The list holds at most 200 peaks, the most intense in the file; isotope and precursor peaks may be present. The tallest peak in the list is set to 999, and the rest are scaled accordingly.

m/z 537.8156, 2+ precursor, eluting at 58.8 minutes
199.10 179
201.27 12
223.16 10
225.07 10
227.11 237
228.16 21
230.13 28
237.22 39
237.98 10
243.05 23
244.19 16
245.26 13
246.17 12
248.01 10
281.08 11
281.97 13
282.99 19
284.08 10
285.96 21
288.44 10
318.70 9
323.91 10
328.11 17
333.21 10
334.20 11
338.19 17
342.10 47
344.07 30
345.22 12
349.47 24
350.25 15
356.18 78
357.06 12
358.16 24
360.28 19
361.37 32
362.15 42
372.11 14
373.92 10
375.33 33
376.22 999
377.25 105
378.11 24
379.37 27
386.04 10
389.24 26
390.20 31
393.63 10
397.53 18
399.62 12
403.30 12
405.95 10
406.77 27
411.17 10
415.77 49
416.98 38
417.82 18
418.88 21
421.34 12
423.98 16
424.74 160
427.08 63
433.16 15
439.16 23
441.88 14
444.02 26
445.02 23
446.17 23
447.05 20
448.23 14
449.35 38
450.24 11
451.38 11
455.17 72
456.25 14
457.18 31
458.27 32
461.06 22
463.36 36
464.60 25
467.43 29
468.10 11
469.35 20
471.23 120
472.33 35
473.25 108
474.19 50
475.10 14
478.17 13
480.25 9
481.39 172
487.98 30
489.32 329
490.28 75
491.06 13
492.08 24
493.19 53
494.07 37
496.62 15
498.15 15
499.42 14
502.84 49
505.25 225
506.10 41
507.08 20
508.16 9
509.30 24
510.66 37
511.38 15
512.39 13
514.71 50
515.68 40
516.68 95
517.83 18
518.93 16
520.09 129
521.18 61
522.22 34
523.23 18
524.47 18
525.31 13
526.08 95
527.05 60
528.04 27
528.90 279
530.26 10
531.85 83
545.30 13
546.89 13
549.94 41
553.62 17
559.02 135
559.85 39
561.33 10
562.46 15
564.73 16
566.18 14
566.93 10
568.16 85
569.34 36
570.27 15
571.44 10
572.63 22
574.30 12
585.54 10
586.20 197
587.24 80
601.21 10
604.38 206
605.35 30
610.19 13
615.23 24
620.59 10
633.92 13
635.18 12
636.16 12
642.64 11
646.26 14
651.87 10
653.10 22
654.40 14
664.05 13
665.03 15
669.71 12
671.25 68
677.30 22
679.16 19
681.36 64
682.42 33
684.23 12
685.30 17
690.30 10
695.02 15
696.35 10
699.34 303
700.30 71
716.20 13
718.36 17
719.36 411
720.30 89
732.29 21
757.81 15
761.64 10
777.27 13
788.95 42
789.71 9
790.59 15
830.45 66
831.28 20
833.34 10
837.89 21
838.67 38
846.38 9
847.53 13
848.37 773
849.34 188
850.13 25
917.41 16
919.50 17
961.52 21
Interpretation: ILEDDLK(tmt)
Probability: 0.99
Alternative assignments: n/a
Modifications: a TMT 6/10/11-plex tag on K7
Elemental formula: C45[13C]4H84N9[15N]O16
Error: -0.4 ppm
Intensity explained: 54%
Protein: ATP-binding cassette sub-family E member 1 (ABCE1, P61221)
Residues: 159-165
Species: Homo sapiens
Annotation:
| m/z | ion |
|---|---|
| 376.22 | y1 |
| 848.37 | y5 |
| 719.36 | y4 |
| 489.32 | y2 |
| 699.34 | b6 |
| 528.90 | parent-H2O^2 |
| 227.11 | b2 |
| 604.38 | y3 |
| 586.20 | b5 |
| 849.34 | y5+i |
| 199.10 | a2 |
| 481.39 | y6^2 |
| 424.74 | y5^2 |
| 471.23 | b4 |
| 377.25 | y1+i |
| 720.30 | y4+i |
| 568.16 | b5-H2O |
| 356.18 | b3 |
| 490.28 | y2+i |
| 700.30 | b6+i |
| 681.36 | b6-H2O |
| 569.34 | b5-H2O+i |
| 682.42 | b6-H2O+i |
| 605.35 | y3+i |
| 961.52 | y6 |
| 357.06 | b3+i |

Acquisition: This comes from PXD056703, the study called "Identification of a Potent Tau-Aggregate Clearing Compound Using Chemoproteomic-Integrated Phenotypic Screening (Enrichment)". Biological source: Homo sapiens. The sample: strain: SH-SY5Y; material: cell lysate; extract: streptavidin enrichment of probe-labelled proteins. Proteins were cut into peptides with trypsin. Which instrument and fragmentation? Orbitrap Fusion Lumos and CID. Fragments were measured at unit resolution, so match them within 0.5 m/z.